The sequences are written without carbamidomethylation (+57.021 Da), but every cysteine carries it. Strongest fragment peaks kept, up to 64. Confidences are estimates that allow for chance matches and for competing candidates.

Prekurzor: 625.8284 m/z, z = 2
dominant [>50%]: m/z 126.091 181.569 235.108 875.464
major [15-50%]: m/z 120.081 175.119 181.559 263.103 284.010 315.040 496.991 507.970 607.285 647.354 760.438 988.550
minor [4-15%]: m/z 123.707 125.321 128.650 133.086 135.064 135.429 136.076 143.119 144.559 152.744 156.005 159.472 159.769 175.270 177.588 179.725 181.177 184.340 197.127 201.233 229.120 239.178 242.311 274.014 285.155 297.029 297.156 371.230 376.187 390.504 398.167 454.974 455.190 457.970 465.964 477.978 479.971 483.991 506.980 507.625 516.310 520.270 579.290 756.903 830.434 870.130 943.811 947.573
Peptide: DFLDLMEVLR (99%)
Molecular formula: C56H91N13O17S
Calculated monoisotopic mass: 1249.6377 Da
Source protein: Centromere DNA-binding protein complex CBF3 subunit A (CBF2, P32504)
Location: 456-465
Organism: Saccharomyces cerevisiae
Neutral mass: 1249.642 Da
Residues whose order the peaks leave open: D1-F2, E7-L9
Marked peaks: 120.081 F immonium; 175.119 y1; 235.108 a2; 263.103 b2; 376.187 b3; 516.310 y4; 647.354 y5; 760.438 y6; 875.464 y7; 988.550 y8

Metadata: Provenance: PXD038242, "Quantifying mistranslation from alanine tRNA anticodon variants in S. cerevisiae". Organism(s): Saccharomyces cerevisiae. Conditions of this sample: material: cells; medium: medium lacking leucine and uracil. For digestion, trypsin was used. Fragment spectra were generated by HCD and measured on Orbitrap Eclipse.